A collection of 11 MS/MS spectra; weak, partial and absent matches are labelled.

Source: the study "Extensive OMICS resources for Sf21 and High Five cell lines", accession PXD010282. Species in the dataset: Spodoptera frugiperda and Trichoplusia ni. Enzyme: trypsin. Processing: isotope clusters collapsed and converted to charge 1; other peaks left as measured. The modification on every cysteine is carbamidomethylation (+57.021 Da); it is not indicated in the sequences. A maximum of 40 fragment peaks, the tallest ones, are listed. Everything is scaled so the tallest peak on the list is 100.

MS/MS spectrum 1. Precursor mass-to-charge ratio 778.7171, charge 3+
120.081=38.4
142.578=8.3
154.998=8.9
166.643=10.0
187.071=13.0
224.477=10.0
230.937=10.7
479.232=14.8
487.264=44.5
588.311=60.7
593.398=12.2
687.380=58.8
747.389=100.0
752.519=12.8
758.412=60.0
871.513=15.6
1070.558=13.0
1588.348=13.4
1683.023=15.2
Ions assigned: 120.081 = immonium F; 187.071 = int(GE); 487.264 = y(4); 588.311 = y(5); 687.380 = y(6); 758.412 = y(7); 871.513 = y(8)
Proposed peptide: GPVAGYEAEAQGFGELAVTPQSR (0.60); else none of these (0.40)

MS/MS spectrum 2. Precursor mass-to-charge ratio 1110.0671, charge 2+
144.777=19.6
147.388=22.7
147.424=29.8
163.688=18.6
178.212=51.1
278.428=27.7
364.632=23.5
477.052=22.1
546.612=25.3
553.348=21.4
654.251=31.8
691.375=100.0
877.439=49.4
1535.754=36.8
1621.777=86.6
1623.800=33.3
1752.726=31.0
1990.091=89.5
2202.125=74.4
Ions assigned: 691.375 = y(7); 877.439 = y(9); 1621.777 = y(16)
Proposed peptide: KIDAGLSSSQQNLADSSSIAAR (0.60); else none of these (0.40)

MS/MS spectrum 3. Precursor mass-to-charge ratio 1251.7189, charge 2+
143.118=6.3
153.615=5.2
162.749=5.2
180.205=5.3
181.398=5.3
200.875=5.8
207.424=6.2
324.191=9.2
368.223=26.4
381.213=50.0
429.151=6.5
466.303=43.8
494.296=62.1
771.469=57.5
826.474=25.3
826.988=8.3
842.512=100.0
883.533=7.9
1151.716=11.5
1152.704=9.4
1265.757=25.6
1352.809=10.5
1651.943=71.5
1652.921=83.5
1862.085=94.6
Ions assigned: 324.191 = b(3); 381.213 = b(4); 466.303 = a(5); 494.296 = b(5); 771.469 = y(7); 826.474 = y(17)²⁺; 842.512 = y(8); 1151.716 = y(11); 1265.757 = y(13); 1352.809 = y(14); 1651.943 = y(17); 1862.085 = y(19)
Proposed peptide: [Gln->pyro-Glu]-QLVGIFPLPTTSGGPLVAPVSSLLR (0.90)

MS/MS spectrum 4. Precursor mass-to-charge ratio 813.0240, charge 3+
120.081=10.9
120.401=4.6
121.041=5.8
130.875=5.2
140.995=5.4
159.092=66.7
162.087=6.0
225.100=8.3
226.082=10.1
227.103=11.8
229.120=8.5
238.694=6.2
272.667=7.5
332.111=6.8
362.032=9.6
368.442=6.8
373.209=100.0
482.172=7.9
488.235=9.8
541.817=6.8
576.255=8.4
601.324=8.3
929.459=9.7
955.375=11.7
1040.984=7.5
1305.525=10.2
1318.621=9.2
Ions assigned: 120.081 = immonium F; 159.092 = immonium W; 225.100 = int(SH); 226.082 = b(2)-H2O; 227.103 = int(PE); 229.120 = int(LD); 373.209 = y(3); 488.235 = y(4); 601.324 = y(5); 929.459 = y(8); 955.375 = b(8)-H2O; 1305.525 = b(11)-NH3
Proposed peptide: ENDWGFSHFMAWNDVLDPEK (0.60); else none of these (0.40)

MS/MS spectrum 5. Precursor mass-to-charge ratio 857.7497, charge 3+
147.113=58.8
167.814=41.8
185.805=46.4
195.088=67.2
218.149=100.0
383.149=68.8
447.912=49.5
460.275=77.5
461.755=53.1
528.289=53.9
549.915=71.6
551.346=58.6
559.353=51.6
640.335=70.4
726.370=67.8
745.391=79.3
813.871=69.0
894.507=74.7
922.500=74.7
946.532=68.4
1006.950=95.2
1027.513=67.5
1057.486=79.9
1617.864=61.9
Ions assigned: 147.113 = y(1); 195.088 = b(2); 218.149 = y(2); 460.275 = y(4); 461.755 = b(8)²⁺; 559.353 = y(5); 726.370 = b(6); 813.871 = b(14)²⁺; 922.500 = b(8); 1006.950 = b(18)²⁺
Proposed peptide: HGFIRDPVCM[Oxidation]GPENTVADVLEAK (0.90)

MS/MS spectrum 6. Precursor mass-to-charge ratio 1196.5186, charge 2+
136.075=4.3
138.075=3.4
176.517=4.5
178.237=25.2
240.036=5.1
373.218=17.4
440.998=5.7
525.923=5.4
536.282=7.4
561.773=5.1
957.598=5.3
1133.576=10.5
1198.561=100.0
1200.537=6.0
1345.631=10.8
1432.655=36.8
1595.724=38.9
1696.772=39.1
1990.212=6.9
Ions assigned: 136.075 = immonium Y; 373.218 = y(3); 536.282 = y(4); 1198.561 = y(10); 1345.631 = y(11); 1432.655 = y(12); 1595.724 = y(13); 1696.772 = y(14)
Proposed peptide: YESNAMTYSFPNENAHYPTR (0.90)

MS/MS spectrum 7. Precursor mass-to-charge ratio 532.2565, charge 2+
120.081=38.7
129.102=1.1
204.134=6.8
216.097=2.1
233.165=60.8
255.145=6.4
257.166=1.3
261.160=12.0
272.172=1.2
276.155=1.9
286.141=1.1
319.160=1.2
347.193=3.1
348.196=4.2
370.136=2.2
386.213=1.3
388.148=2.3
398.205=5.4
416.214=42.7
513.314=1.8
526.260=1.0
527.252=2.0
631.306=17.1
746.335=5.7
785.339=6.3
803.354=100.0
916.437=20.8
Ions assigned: 120.081 = immonium F; 129.102 = y(1)-H2O; 204.134 = y(2); 216.097 = int(SQ); 233.165 = a(2); 261.160 = b(2); 286.141 = int(LGD); 319.160 = y(3); 388.148 = int(GDSQ); 398.205 = y(4)-H2O; 416.214 = y(4); 526.260 = y(5)-H2O; 631.306 = y(6); 746.335 = y(7); 785.339 = y(8)-H2O; 803.354 = y(8); 916.437 = y(9)
Proposed peptide: FLGDSQPDGK (0.99)

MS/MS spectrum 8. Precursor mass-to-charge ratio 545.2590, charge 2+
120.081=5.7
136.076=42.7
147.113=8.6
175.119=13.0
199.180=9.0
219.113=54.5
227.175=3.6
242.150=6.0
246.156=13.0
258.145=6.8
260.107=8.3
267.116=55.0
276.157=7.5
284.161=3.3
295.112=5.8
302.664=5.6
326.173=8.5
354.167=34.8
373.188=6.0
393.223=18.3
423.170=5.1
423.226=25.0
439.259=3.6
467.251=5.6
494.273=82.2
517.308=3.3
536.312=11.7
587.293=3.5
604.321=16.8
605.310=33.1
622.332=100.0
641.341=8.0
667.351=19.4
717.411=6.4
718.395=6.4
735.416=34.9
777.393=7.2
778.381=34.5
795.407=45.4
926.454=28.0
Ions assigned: 120.081 = immonium F; 136.076 = immonium Y; 147.113 = y(1); 258.145 = y(2)-H2O; 267.116 = a(2); 276.157 = y(2); 295.112 = b(2); 423.170 = b(3); 423.226 = y(3); 536.312 = y(4); 667.351 = y(5); 777.393 = y(6)-H2O; 778.381 = y(6)-NH3; 795.407 = y(6); 926.454 = y(7)
Proposed peptide: YMQMIFEK (0.99)

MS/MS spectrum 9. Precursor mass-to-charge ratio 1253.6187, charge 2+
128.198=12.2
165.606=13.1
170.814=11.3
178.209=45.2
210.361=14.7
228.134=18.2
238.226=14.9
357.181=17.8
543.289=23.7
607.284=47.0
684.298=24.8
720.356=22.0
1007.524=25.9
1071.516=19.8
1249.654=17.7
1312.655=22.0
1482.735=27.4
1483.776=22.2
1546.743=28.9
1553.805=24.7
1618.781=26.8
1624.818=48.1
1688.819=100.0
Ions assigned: 228.134 = b(2); 357.181 = b(3); 543.289 = y(5)-CH4SO; 607.284 = y(5); 1071.516 = y(9); 1312.655 = y(12); 1546.743 = y(14); 1688.819 = y(16)
Proposed peptide: QVEFNTVAASFGAITSYLPTM[Oxidation]SR (0.90)

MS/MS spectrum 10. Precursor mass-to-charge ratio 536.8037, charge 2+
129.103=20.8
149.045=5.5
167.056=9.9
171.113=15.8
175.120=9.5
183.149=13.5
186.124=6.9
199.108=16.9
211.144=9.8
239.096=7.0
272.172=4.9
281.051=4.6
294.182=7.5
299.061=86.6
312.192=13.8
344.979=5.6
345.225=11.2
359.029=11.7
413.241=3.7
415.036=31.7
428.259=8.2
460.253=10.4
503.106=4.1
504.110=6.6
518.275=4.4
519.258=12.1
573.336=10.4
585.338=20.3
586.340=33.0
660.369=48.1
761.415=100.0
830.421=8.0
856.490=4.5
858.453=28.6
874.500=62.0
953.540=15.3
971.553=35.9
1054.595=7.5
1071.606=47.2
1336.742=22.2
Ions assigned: 171.113 = a(2); 175.120 = y(1); 183.149 = int(PL-CO); 199.108 = b(2); 211.144 = int(PL); 294.182 = b(3)-H2O; 312.192 = b(3); 345.225 = y(3); 413.241 = b(4); 460.253 = y(4); 573.336 = y(5); 660.369 = y(6); 761.415 = y(7); 856.490 = y(8)-H2O; 874.500 = y(8); 953.540 = y(9)-H2O; 971.553 = y(9)
Proposed peptide: TPLTSIDVAR (0.99)

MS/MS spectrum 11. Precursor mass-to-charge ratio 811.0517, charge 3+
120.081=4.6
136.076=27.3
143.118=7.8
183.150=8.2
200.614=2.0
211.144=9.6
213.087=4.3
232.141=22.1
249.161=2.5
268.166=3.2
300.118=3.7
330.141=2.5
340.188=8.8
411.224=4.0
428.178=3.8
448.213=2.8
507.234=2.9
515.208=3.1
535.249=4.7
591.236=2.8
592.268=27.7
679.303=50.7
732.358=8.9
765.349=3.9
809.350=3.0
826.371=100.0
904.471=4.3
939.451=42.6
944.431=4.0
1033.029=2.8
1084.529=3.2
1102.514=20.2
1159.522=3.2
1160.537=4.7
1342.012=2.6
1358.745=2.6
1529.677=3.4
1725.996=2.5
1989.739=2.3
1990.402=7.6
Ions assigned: 120.081 = immonium F; 136.076 = immonium Y; 143.118 = a(2); 183.150 = int(IP-CO); 211.144 = int(IP); 213.087 = int(PD); 232.141 = y(2); 268.166 = b(3); 300.118 = int(SPD); 330.141 = y(3)-NH3; 340.188 = int(PIE); 411.224 = int(PIEA); 428.178 = int(PDSQ); 448.213 = y(4); 535.249 = y(5); 592.268 = y(6); 679.303 = y(7); 765.349 = y(14)²⁺; 809.350 = y(8)-NH3; 826.371 = y(8); 939.451 = y(9); 1102.514 = y(10); 1529.677 = y(14)
Proposed peptide: GIPIEASFSPDSQYIFSGSTDGR (0.90)